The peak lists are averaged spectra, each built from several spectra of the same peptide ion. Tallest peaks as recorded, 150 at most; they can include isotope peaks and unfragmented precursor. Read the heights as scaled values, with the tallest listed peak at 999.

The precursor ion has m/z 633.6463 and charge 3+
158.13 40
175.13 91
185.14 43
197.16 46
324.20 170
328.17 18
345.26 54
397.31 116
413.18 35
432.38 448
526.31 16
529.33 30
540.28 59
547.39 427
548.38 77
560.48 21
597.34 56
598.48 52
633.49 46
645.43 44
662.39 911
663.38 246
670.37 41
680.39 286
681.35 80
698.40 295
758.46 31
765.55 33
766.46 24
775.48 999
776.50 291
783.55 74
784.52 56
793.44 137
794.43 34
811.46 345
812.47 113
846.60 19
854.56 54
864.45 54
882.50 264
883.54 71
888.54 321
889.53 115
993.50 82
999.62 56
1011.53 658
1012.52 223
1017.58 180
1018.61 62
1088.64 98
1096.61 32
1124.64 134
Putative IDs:
1) HWSEGTLAEIIDDSLGR - almost certain
Modified residues: none; Share of listed intensity explained: 93%; Bond coverage: 13 of 16; Order taken from the database: H1-W2, S3-E4, L15-G16
Labelled peaks: 775.48 = y7 | 662.39 = y6 | 1011.53 = b9 | 432.38 = y4 | 547.39 = y5 | 811.46 = b7 | 888.54 = y8 | 698.40 = b6 | 776.50 = y7 isotope | 680.39 = y13^2+ or b6-18 | 882.50 = b8 | 663.38 = y6 isotope | 1012.52 = b9 isotope | 1017.58 = y9 | 324.20 = b2 | 793.44 = b7-18 | 1124.64 = b10 | 397.31 = b7-18^2+ | 889.53 = y8 isotope | 812.47 = b7 isotope | 1088.64 = y10 | 175.13 = y1 | 993.50 = b9-18 | 548.38 = y5 isotope | 783.55 = a7 | 883.54 = b8 isotope | 1018.61 = y9 isotope | 540.28 = b4 | 999.62 = y9-18 | 597.34 = b5 | 345.26 = y3 | 864.45 = b8-18 | 645.43 = y6-17 | 670.37 = a6 | 158.13 = y1-17 | 794.43 = b7-18 isotope | 758.46 = y7-17 | 529.33 = y5-18

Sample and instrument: Organism(s): Zea mays. Frag. method: HCD. The fragment scans are low resolution (about ±0.5 m/z).